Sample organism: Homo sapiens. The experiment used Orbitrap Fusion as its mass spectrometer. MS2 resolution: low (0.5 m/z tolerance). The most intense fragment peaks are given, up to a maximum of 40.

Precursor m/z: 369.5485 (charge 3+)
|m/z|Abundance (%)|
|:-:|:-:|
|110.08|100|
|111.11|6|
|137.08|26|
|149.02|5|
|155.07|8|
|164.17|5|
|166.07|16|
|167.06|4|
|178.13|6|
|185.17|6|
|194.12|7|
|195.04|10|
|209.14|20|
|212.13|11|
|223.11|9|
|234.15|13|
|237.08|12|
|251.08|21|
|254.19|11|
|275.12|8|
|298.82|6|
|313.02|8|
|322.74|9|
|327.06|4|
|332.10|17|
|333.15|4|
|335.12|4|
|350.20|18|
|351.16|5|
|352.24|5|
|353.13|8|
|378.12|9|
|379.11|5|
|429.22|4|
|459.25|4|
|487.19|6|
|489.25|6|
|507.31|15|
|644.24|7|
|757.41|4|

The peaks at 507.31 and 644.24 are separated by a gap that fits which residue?
A gap of 136.93 fits histidine (H), residue mass 137.06.

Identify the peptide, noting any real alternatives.
IHVLHHGTGK[Label:13C(6)15N(2)]
P(correct): 0.99

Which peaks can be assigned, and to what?
110.08  Imm-H
137.08  y1-H2O
155.07  y1
194.12  y2-H2O
195.04  y2-NH3
212.13  y2
223.11  a2
251.08  b2
254.19  y5^2
322.74  y6^2
332.10  y9^3 or b3-H2O
350.20  b3
351.16  b3+i
353.13  y4-NH3
507.31  y5
644.24  y6
757.41  y7

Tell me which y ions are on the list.
y1, y2, y5, y6 and y7.

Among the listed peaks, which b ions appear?
b2 and b3.

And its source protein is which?
Ubiquitin carboxyl-terminal hydrolase 39 (USP39, Q53GS9), residues 516 to 525.